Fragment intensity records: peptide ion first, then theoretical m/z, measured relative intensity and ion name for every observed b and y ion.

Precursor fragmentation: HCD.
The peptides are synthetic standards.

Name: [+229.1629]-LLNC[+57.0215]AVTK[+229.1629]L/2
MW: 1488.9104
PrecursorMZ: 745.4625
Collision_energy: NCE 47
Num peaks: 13
343.254 100 b1
456.338 29 b2
489.360 16 y2
570.381 23 b3
590.407 21 y3
689.476 6 y4
730.412 20 b4
760.513 3 y5
801.449 16 b5
900.517 5 b6
920.544 2 y6
1001.565 3 b7
1034.587 2 y7

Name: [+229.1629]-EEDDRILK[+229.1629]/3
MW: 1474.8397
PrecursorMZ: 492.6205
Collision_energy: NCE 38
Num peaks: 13
359.213 13 b1
376.276 46 y1
379.776 45 y4²⁺
437.290 100 y5²⁺
437.709 13 b5²⁺
488.255 8 b2
489.360 26 y2
494.251 2 b6²⁺
494.803 4 y6²⁺
550.793 2 b7²⁺
602.444 10 y3
603.282 40 b3
718.309 8 b4

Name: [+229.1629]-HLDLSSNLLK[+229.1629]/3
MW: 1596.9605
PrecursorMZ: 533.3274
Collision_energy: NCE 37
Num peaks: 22
184.118 1 b1²⁺
240.660 1 b2²⁺
298.174 55 b3²⁺
354.716 22 b4²⁺
367.229 20 b1
376.276 91 y1
398.232 18 b5²⁺
441.748 3 b6²⁺
480.313 11 b2
489.360 100 y2
498.769 5 b7²⁺
555.311 6 b8²⁺
595.340 62 b3
602.444 18 y3
708.424 18 b4
716.487 9 y4
795.456 10 b5
803.519 5 y5
882.488 6 b6
890.551 3 y6
996.531 19 b7
1109.615 2 b8

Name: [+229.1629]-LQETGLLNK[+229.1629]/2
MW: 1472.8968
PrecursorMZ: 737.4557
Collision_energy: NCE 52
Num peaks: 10
343.254 100 b1
376.276 26 y1
471.313 45 b2
490.319 16 y2
600.355 26 b3
603.403 6 y3
701.403 13 b4
758.425 19 b5
773.508 2 y5
871.509 3 b6

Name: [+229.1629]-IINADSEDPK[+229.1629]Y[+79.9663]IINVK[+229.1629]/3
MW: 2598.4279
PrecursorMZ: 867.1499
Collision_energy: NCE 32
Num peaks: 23
343.254 8 b1
376.276 10 y1
456.338 4 b2
475.344 3 y2
570.381 3 b3
589.387 4 y3
641.418 1 b4
702.471 3 y4
756.445 14 b5
756.951 100 y8²⁺
771.432 2 b10²⁺
814.465 3 y9²⁺
892.947 2 b11²⁺
922.502 7 y11²⁺
949.489 2 b12²⁺
972.520 2 b7
1006.031 2 b13²⁺
1058.585 1 y6
1063.053 2 b14²⁺
1072.556 2 y14²⁺
1087.547 36 b8
1112.587 1 b15²⁺
1129.098 3 y15²⁺

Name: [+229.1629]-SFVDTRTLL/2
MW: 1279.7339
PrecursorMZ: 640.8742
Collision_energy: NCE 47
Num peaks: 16
132.102 8 y1
245.186 11 y2
317.202 75 b1
346.234 2 y3
464.271 85 b2
468.261 6 b6²⁺
482.777 1 y8²⁺
502.335 10 y4
518.785 2 b7²⁺
563.339 42 b3
603.382 97 y5
678.366 100 b4
718.409 3 y6
779.414 11 b5
817.478 2 y7
964.546 3 y8

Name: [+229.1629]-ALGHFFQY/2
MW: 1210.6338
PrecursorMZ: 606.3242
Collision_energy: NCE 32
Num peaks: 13
182.081 4 y1
301.207 6 b1
304.690 97 b4²⁺
310.140 9 y2
378.224 80 b5²⁺
414.291 7 b2
451.758 29 b6²⁺
457.208 3 y3
471.313 38 b3
515.787 23 b7²⁺
608.372 100 b4
755.440 36 b5
902.509 16 b6

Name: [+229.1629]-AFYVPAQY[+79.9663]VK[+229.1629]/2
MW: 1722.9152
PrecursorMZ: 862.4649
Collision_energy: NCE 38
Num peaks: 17
301.207 49 b1
376.276 47 y1
448.276 64 b2
475.344 15 y2
507.765 4 y6²⁺
611.339 100 b3
710.407 55 b4
718.374 9 y3
846.432 1 y4
878.497 3 b6
917.469 7 y5
1006.556 3 b7
1014.522 47 y6
1113.591 4 y7
1249.586 1 b8
1276.654 2 y8
1423.722 1 y9

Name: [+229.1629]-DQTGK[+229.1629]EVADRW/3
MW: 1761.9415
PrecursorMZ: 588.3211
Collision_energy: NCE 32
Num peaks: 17
205.097 5 y1
345.197 21 b1
361.198 56 y2
473.256 4 b2
476.225 1 y3
494.795 9 b5²⁺
547.262 2 y4
559.316 35 b6²⁺
566.819 2 y7²⁺
574.303 6 b3
595.330 7 y8²⁺
608.851 26 b7²⁺
644.369 16 b8²⁺
645.854 8 y9²⁺
646.331 9 y5
701.883 100 b9²⁺
709.883 28 y10²⁺

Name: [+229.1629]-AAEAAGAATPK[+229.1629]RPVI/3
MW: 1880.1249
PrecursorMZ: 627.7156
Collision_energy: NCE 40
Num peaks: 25
231.170 15 y2
301.207 73 b1
328.223 19 y3
372.244 38 b2
469.821 27 y6²⁺
484.324 10 y4
501.287 67 b3
520.345 10 y7²⁺
555.863 8 y8²⁺
572.324 67 b4
619.893 19 y10²⁺
643.361 38 b5
655.411 17 y11²⁺
690.930 40 y12²⁺
699.411 21 b11²⁺
700.383 100 b6
755.451 25 y13²⁺
771.420 58 b7
790.970 38 y14²⁺
842.457 31 b8
938.635 42 y6
943.505 17 b9
1039.682 10 y7
1110.720 12 y8
1238.778 10 y10

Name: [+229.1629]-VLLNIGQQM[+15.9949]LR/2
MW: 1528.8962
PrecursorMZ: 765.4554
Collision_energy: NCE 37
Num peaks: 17
175.119 38 y1
288.203 14 y2
329.239 100 b1
435.238 1 y3
442.323 70 b2
555.407 42 b3
669.450 76 b4
748.377 5 y6
782.534 36 b5
839.555 23 b6
861.461 3 y7
967.614 23 b7
975.504 5 y8
1088.588 4 y9
1095.672 12 b8
1201.672 6 y10
1242.708 1 b9